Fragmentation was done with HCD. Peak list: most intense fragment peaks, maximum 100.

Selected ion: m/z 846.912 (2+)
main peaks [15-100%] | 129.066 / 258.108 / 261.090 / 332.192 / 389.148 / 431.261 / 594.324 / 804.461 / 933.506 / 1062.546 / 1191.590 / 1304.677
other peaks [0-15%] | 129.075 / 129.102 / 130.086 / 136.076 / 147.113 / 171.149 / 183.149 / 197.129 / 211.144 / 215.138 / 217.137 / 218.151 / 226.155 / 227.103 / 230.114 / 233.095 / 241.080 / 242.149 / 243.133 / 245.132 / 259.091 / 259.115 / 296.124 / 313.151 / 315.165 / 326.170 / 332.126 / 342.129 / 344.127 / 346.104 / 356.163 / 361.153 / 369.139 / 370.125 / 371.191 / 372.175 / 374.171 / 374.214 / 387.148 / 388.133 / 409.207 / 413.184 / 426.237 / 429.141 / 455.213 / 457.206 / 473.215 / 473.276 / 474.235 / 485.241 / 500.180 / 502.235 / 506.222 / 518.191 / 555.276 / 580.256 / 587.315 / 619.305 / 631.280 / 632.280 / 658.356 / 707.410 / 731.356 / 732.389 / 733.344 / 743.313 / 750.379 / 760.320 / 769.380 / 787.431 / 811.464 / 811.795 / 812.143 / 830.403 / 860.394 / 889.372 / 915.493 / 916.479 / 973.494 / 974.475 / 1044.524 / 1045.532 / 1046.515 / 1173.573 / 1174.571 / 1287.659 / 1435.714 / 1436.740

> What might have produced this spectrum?
1. GAEMLEEEPLYVNAK - 99%

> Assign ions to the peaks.
147.11 -> y1 | 218.15 -> y2 | 332.19 -> y3 | 431.26 -> y4 | 594.32 -> y5 | 707.41 -> y6 | 804.46 -> y7 | 933.51 -> y8 | 1062.55 -> y9 | 1191.59 -> y10 | 1304.68 -> y11 | 1435.71 -> y12 | 129.07 -> b2 | 258.11 -> b3 | 389.15 -> b4 | 502.24 -> b5 | 631.28 -> b6 | 760.32 -> b7 | 889.37 -> b8 | 129.10 -> y1-H2O | 130.09 -> y1-NH3 | 315.17 -> y3-NH3 | 787.43 -> y7-NH3 | 915.49 -> y8-H2O | 916.48 -> y8-NH3 | 1045.53 -> y9-NH3 | 1173.57 -> y10-H2O | 1174.57 -> y10-NH3 | 1287.66 -> y11-NH3 | 230.11 -> a3 | 361.15 -> a4 | 474.24 -> a5 | 183.15 -> internal PL-CO | 211.14 -> internal PL | 215.14 -> internal LE-CO | 217.14 -> internal ML-CO | 227.10 -> internal EP | 233.10 -> internal EM-CO | 241.08 -> internal EE-H2O | 243.13 -> internal LE | 245.13 -> internal ML | 259.09 -> internal EE | 261.09 -> internal EM | 332.13 -> internal AEM | 370.13 -> internal EEE-H2O | 372.18 -> internal LEE | 388.13 -> internal EEE | 473.28 -> internal PLYV | 658.36 -> internal PLYVNA | 136.08 -> imm(Y)

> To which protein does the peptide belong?
Nuclear transcription factor Y subunit alpha (NFYA, P23511), residues 256 to 270.

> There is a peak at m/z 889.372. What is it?
The peak at m/z 889.372 belongs to b8, i.e. the first 8 residues (GAEMLEEE), charge 1+.

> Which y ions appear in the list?
y1, y2, y3, y4, y5, y6, y7, y8, y9, y10, y11 and y12.